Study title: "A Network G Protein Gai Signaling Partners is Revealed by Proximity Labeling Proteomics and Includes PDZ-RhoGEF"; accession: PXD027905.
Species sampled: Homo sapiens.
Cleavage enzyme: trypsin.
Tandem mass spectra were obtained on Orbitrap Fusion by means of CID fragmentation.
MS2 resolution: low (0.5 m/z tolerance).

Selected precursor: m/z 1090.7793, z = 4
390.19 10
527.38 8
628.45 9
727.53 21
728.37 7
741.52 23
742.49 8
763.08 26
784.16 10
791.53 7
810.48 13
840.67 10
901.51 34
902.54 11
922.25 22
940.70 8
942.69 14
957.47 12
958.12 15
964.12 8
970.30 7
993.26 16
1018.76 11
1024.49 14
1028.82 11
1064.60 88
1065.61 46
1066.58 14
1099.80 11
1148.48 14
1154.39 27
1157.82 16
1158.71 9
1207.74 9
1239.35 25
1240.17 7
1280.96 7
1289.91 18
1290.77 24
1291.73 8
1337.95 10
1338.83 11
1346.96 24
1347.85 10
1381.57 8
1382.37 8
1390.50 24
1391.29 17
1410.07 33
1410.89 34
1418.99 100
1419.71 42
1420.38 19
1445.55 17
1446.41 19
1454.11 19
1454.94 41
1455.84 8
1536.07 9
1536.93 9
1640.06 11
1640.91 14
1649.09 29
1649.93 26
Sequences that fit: {"[TMT6plex]-SPLTIC[Carbamidomethyl]YPEYAGSNTYEEAAAYIQC[Carbamidomethyl]QFEDLNK[TMT6plex]R": 0.99}
Mods: a TMT 6/10/11-plex tag on the N-terminus, carbamidomethylation on C6, carbamidomethylation on C25 and a TMT 6/10/11-plex tag on K32
Chemical formula: C187[13C]8H293N45[15N]2O62S2
Calculated mass: 4359.0870 Da
Precursor mass error: +0.3 ppm
Intensity explained: 58%
Cleavages seen: 19 of 32
Source protein: Guanine nucleotide-binding protein G(i) subunit alpha-1 (GNAI1, P63096)
Residues: 281-313
Protein's organism: Homo sapiens
Precursor neutral mass: 4359.088 Da
Interpreted peaks: 527.38 (b3) | 628.45 (b4) | 727.53 (b10 2+) | 741.52 (b5) | 763.08 (b11 2+) | 784.16 (y10 2+) | 791.53 (b12 2+) | 840.67 (y11 2+) | 901.51 (b6) | 902.54 (b6 13C) | 922.25 (y12 2+) | 942.69 (b15 2+) | 957.47 (y13 2+) | 993.26 (y14 2+) | 1028.82 (y15 2+) | 1064.60 (b7) | 1065.61 (b7 13C) | 1099.80 (y26 3+) | 1157.82 (y17 2+) | 1239.35 (y18 2+) | 1289.91 (y19 2+) | 1290.77 (b9) | 1291.73 (b9 13C) | 1346.96 (y20 2+) | 1390.50 (y21 2+) | 1418.99 (y22 2+) | 1454.11 (y23 2+) | 1536.07 (y24 2+) | 1640.91 (a13) | 1649.09 (y26 2+)